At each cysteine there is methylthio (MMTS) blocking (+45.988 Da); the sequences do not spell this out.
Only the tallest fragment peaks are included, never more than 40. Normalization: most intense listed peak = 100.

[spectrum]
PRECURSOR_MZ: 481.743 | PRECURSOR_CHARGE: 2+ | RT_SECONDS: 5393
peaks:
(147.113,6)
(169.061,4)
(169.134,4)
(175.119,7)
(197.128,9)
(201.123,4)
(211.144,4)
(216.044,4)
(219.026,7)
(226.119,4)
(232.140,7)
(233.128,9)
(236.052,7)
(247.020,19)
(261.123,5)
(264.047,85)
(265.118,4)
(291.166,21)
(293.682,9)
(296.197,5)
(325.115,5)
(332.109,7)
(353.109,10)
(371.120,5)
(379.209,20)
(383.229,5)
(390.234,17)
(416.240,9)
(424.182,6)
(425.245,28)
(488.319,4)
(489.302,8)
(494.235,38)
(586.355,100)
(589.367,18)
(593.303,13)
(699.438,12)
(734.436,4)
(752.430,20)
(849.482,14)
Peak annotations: 147.113 = y1 +K, 291.166 = y3 +SG, 390.234 = y4 +V, 489.302 = y5 +V, 586.355 = y6 +P, 293.682 = y6(2+), 699.438 = y7 +I, 264.047 = b2 +CN, 247.020 = b2-17, 236.052 = a2, 169.134 = int(PV-28), 197.128 = int(PV), 211.144 = int(IP), 296.197 = int(PVV), 383.229 = int(PVVS)
Proposed peptide: CNIPVVSGK, 99%
Chemical formula: C40H71N11O12S2
Intensity explained: 55%
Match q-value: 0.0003
Protein's organism: Mus musculus
Neutral mass: 961.471 Da
Termini: one end was not made by the enzyme
Order taken from the database: C1-N2, S7-G8

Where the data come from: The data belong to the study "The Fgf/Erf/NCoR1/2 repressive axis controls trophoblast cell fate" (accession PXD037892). Organism of origin: Mus musculus. Anti-FLAG M2 co-immunoprecipitation from nuclear extracts of Tbl1x-3xFlag trophoblast stem cells; on-bead trypsin/LysC digestion; nano RSLC coupled to Orbitrap Fusion Lumos or Q Exactive HF. The sample: strain: TSGFP trophoblast stem cell line; material: trophoblast stem cells; genotype: Tbl1x-3xFlag overexpression; treatment: PD0325901; dose: 3 µM; extract: anti-FLAG co-immunoprecipitation of nuclear extract, on-bead digest; method: Orbitrap Fusion Lumos. The protease used was trypsin. Peptide fragmentation: HCD.